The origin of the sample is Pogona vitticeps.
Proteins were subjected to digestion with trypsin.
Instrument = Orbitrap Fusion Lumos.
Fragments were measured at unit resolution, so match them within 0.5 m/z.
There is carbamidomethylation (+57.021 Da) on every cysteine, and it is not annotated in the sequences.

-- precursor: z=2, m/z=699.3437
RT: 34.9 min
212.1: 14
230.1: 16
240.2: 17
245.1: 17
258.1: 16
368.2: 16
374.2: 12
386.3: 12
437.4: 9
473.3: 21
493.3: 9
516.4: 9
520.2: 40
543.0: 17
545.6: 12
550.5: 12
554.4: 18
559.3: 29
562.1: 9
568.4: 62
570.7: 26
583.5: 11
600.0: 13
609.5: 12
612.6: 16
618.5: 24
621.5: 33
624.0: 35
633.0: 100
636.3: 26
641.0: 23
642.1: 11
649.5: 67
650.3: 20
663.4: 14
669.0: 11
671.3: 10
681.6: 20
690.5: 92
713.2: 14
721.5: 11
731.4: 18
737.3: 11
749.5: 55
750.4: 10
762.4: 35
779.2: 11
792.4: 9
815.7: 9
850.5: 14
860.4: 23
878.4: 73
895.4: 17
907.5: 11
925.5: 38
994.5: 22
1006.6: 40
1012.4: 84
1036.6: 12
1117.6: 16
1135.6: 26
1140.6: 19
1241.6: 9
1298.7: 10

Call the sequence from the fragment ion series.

The neutral mass calculated from the precursor m/z 699.3437 and charge 2+ is 1396.673 Da.

y series (read from the C-terminus; start 19.018, water plus a proton):
y? 520.2: +501.2 = an unresolved gap
y? 649.5: +129.3 = E
y? 762.4: +112.9 = L/I
y? 925.5: +163.1 = Y
y? 1012.4: +86.9 = S
y? 1140.6: +128.2 = K/Q
y? 1241.6: +101.0 = T
y? 1298.7: +57.1 = G
Step from the last y ion to MH+: 99.0 = V

The b ladder begins at 1.007 (a proton) and is read from the N-terminus:
b? 258.1: +257.1 = a mass that would fit A + W, or C(+57.02) + P, or E + K/Q, or R + T
b? 386.3: +128.2 = K/Q
b? 473.3: +87.0 = S
b? 636.3: +163.0 = Y
b? 749.5: +113.2 = L/I
b? 878.4: +128.9 = E
b? 1006.6: +128.2 = K/Q
b? 1135.6: +129.0 = E
Difference between MH+ less water and the last b ion: 244.1 = a mass that would fit D + E, or F + P, or L/I + M, or M(+15.99) + P

These steps get as far as VGT(K/Q)SYLE(K/Q)E[244.1], leaving the gaps open. Read L as L or I.

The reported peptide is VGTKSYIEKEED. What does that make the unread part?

ED weighs 244.070, for the gap of 244.1.
Whole peptide: calculated 1396.672 Da, measured 1396.673.

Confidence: 0.99
Interpreted peaks:
- y4, 520.2
- y5, 649.5
- y6, 762.4
- y7, 925.5
- y8, 1012.4
- y9, 1140.6
- y10, 1241.6
- y10²⁺, 621.5
- y11, 1298.7
- b3, 258.1
- b4, 386.3
- b5, 473.3
- b6, 636.3
- b7, 749.5
- b8, 878.4
- b9, 1006.6
- b10, 1135.6
- b10²⁺, 568.4
- b11²⁺, 633.0
- y2-H2O, 245.1
- y8-H2O, 994.5
- b3-H2O, 240.2
- b4-H2O, 368.2
- b7-H2O, 731.4
- b8-H2O, 860.4
- b10-H2O, 1117.6
- a3, 230.1
- a7, 721.5
- a8, 850.5
- p-H2O²⁺, 690.5
- b7 isotope, 750.4